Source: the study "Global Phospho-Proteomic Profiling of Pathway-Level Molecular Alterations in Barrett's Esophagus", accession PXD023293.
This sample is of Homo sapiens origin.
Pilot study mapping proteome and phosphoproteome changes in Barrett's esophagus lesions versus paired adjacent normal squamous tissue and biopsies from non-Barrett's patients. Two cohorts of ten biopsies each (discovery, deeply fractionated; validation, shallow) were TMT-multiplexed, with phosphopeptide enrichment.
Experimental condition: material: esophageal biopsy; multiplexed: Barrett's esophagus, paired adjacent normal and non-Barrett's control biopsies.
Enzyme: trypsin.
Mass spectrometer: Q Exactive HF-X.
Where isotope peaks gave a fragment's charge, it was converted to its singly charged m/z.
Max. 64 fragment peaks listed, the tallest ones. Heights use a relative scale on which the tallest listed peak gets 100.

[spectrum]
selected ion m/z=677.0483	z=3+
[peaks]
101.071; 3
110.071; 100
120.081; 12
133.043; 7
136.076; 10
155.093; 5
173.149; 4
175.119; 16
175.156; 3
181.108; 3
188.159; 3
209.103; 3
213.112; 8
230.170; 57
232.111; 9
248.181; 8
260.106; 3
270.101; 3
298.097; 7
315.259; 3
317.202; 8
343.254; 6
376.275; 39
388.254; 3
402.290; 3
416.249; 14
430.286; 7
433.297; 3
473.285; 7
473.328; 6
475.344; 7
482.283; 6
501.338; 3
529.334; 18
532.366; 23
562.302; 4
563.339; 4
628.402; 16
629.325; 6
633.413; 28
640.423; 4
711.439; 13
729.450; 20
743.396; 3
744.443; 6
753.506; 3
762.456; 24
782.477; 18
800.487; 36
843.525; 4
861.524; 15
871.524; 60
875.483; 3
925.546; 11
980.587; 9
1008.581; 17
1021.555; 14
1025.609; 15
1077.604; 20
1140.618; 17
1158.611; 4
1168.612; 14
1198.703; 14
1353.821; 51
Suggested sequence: (tmt)-WIVTAAHC(cam)VETGVK(tmt)
P(correct): 99%
Chemical formula: C86[13C]8H151N21[15N]2O24S | Theoretical neutral mass: 2028.1232 Da | Taxon: Homo sapiens
Fragment matches: 376.275 (y1 +K(tmt)), 475.344 (y2 +V), 532.366 (y3 +G), 633.413 (y4 +T), 762.456 (y5 +E), 861.524 (y6 +V), 1021.555 (y7 +C(cam)), 1158.611 (y8 +H), 416.249 (b1 +(tmt)-W), 529.334 (b2 +I), 628.402 (b3 +V), 729.450 (b4 +T), 800.487 (b5 +A), 871.524 (b6 +A), 1008.581 (b7 +H), 1168.612 (b8 +C(cam)), 744.443 (y5-H2O), 711.439 (b4-H2O), 782.477 (b5-H2O), 388.254 (a1), 501.338 (a2), 843.525 (a6), 980.587 (a7), 1140.618 (a8), 181.108 (internal AH-CO), 209.103 (internal AH), 232.111 (internal C(cam)V-CO), 260.106 (internal C(cam)V), 270.101 (internal HC(cam)-CO), 298.097 (internal HC(cam)), 110.071 (immonium H), 133.043 (immonium C(cam)), 230.170 (cleaved tag)